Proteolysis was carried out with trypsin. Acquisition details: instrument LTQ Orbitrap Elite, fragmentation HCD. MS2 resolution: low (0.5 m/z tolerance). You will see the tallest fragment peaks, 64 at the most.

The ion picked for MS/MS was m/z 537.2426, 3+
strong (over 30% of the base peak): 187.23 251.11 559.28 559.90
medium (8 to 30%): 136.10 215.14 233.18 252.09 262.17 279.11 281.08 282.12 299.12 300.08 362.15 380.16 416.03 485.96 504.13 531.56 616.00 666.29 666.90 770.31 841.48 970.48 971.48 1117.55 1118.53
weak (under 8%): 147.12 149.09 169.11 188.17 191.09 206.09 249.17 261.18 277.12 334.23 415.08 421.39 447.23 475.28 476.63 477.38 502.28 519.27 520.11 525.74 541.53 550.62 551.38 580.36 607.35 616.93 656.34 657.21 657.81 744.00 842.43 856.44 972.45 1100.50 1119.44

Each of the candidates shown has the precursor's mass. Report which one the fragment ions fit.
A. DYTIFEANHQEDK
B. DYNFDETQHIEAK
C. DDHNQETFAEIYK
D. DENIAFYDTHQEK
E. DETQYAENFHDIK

Select A (DYTIFEANHQEDK). Series b and y, matched ions: 15 for A, 4 for B, 3 for C, 2 for D and 2 for E.

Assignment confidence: 0.99
Fragment matches: [(136.10, "immonium Y"), (147.12, "y1"), (251.11, "a2"), (261.18, "b2-H2O"), (262.17, "y2"), (279.11, "b2"), (362.15, "b3-H2O"), (380.16, "b3"), (475.28, "b4-H2O"), (485.96, "y8++"), (502.28, "y4-NH3"), (519.27, "y4"), (531.56, "prec-H2O+++"), (559.28, "y9++"), (616.00, "y10++"), (656.34, "y5"), (770.31, "y6"), (841.48, "y7"), (842.43, "y7 isotope"), (970.48, "y8"), (971.48, "y8 isotope"), (1100.50, "y9-NH3"), (1117.55, "y9"), (1118.53, "y9 isotope")]